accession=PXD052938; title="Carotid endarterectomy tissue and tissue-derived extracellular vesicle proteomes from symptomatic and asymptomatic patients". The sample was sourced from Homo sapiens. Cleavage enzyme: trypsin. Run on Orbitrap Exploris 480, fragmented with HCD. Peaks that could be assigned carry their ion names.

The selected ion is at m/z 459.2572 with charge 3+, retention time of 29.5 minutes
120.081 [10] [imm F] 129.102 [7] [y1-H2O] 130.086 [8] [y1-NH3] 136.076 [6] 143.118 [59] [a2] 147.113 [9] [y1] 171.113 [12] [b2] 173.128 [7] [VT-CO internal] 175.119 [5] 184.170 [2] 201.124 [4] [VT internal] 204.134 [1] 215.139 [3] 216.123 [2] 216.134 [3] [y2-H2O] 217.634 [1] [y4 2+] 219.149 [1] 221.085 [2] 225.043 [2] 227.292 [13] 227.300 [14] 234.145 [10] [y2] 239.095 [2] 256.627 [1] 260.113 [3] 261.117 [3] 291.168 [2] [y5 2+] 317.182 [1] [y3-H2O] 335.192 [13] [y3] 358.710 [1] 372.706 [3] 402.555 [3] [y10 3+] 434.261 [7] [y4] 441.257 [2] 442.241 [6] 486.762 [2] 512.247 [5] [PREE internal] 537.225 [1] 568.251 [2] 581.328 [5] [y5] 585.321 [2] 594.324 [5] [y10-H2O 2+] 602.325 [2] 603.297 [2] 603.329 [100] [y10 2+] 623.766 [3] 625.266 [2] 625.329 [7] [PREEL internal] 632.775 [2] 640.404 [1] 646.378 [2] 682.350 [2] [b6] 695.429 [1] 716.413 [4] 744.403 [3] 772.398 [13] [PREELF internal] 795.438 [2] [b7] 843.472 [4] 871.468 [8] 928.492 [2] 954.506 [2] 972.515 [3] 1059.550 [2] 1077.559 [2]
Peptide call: AVPREELFVTSK
Certainty: firm, 99%
Next best: none close
Modified residues: none
Chemical formula: C62H102N16O19
Calculated monoisotopic mass: 1374.7507 Da
Intensity explained: 70%
Backbone bonds with an ion: 7 of 11
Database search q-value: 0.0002
Species: Homo sapiens